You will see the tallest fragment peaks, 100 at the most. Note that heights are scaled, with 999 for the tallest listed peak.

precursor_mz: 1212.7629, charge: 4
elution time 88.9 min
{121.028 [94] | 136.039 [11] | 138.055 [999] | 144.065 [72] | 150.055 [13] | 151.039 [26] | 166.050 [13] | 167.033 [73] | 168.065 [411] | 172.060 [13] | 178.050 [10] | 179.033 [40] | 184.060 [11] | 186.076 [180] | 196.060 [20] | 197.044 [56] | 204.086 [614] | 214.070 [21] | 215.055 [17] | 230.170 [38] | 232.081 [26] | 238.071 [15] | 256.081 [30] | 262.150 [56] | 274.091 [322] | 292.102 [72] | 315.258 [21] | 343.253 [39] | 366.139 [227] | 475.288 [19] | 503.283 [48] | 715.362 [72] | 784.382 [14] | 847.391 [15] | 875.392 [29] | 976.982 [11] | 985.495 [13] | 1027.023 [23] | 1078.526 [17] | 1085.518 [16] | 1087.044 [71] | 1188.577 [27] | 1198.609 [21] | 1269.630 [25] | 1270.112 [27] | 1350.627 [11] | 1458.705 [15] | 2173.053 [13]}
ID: [TMT6plex]-LC[Carbamidomethyl]PDC[Carbamidomethyl]PLLAPLNDSR, glycosylated (about 2878 Da of glycan, composition uncertain), 90%
Measured neutral mass: 4847.022 Da
Fragment assignments: y2 +SR 262.150; b1 +[TMT6plex]-L 343.253; b2 +C[Carbamidomethyl] 503.283; b4 +PD 715.362; b5 +C[Carbamidomethyl] 875.392; b7 +PL 1085.518; b8 +L 1198.609; a1 315.258; a2 475.288; a5 847.391; ox HexNAc fragment 138.055; ox HexNAc fragment 144.065; ox HexNAc-2H2O 168.065; ox HexNAc-H2O 186.076; ox HexNAc 204.086; ox NeuAc-H2O 274.091; ox NeuAc 292.102; ox HexHexNAc 366.139; Y0^2 985.495; Y1^2 1087.044; Y2^2 1188.577; Y4^2 1350.627; tag ion 230.170

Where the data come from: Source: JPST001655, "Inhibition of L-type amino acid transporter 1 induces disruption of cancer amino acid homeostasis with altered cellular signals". The sample under study is from Homo sapiens. The proteins underwent trypsin digestion. MS/MS acquired on Q Exactive.